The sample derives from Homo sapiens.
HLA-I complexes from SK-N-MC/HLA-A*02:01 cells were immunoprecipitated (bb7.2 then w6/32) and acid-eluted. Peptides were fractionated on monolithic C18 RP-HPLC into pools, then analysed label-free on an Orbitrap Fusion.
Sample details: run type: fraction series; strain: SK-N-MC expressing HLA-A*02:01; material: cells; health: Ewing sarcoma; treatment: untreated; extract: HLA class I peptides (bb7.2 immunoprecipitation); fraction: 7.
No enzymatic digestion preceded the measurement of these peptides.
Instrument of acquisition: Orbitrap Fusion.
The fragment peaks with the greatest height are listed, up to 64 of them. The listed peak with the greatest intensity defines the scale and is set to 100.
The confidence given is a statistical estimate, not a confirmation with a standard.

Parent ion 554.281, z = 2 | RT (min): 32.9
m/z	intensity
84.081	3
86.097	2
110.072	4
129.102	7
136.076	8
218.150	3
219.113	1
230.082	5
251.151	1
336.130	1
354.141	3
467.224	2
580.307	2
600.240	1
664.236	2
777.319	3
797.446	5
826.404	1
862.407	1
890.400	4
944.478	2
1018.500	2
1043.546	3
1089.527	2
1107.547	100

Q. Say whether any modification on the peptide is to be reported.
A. Yes, specifically oxidation on M2.

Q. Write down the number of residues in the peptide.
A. Residue count: 9.

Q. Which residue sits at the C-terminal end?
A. Alanine, A.

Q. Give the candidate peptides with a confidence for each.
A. YM[Oxidation]SEHLLKA - 0.99

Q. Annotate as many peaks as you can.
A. y2 +KA = 218.150; y7 = 797.446; y8 +M[Oxidation] = 944.478; b5 = 664.236; b6 +L = 777.319; b7 +L = 890.400; b8 +K = 1018.500; b5-64 = 600.240; b7-64 = 826.404; a7 = 862.407; p = 1107.547; int SEH-18 = 336.130; int SEH = 354.141; int SEHL = 467.224; imm K-17 = 84.081; imm L/I = 86.097; imm H = 110.072; imm Y = 136.076

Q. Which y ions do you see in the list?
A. y2, y7 and y8.